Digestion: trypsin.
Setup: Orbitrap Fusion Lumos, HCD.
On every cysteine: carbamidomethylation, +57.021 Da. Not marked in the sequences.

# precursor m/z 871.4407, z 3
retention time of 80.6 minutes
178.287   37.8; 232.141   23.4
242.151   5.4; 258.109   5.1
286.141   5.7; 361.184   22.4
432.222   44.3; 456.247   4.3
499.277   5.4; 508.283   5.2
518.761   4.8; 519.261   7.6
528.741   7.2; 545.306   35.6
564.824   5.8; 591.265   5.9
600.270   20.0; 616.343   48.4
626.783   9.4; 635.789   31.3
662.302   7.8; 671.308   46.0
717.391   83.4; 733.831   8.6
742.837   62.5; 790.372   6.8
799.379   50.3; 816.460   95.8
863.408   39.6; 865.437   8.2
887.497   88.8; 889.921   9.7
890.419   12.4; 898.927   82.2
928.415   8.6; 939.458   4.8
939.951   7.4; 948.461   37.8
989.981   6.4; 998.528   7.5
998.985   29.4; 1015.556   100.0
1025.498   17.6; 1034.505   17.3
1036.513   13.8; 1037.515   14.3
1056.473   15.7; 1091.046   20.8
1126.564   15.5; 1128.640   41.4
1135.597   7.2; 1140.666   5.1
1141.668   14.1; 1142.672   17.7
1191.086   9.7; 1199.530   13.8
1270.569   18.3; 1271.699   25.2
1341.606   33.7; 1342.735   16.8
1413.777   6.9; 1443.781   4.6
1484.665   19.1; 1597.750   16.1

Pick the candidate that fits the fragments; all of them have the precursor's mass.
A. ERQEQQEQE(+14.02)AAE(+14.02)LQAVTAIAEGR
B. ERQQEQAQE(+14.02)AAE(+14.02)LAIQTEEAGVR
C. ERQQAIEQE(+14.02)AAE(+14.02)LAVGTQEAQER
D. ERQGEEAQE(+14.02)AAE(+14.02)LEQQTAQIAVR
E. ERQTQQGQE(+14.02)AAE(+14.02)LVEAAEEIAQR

The peptide is ERQEQQEQE(+14.02)AAE(+14.02)LQAVTAIAEGR (A). For the b and y ions, the match counts are 36 for A, 2 for B, 3 for C, 2 for D and 4 for E.

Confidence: 0.90
Peak identities: y_2 232.141, int LQ 242.151, int QE 258.109, int E(+14.02)AA 286.141, y_3 361.184, y_4 432.222, int AE(+14.02)LQ 456.247, y_10-H2O^2 499.277, y_10^2 508.283, b_8^2 528.741, y_5 545.306, y_11^2 564.824, b_9-H2O^2 591.265, b_9^2 600.270, y_6 616.343, b_10-H2O^2 626.783, b_10^2 635.789, b_11-H2O^2 662.302, b_5 671.308, y_7 717.391, b_12-H2O^2 733.831, b_12^2 742.837, b_13-H2O^2 790.372, b_6 799.379, y_8 816.460, b_14^2 863.408, prec-H2O^3 865.437, y_9 887.497, b_15-H2O^2 889.921, b_15-NH3^2 890.419, b_15^2 898.927, b_7 928.415, b_16-H2O^2 939.458, b_16-NH3^2 939.951, b_16^2 948.461, b_17-H2O^2 989.981, y_10-NH3 998.528, b_17^2 998.985, y_10 1015.556, b_18-H2O^2 1025.498, b_18^2 1034.505, b_8 1056.473, b_19^2 1091.046, b_20^2 1126.564, y_11 1128.640, b_21^2 1191.086, b_9 1199.530, b_10 1270.569, y_12 1271.699, b_11 1341.606, y_13 1342.735, y_14 1413.777, b_12 1484.665, b_13 1597.750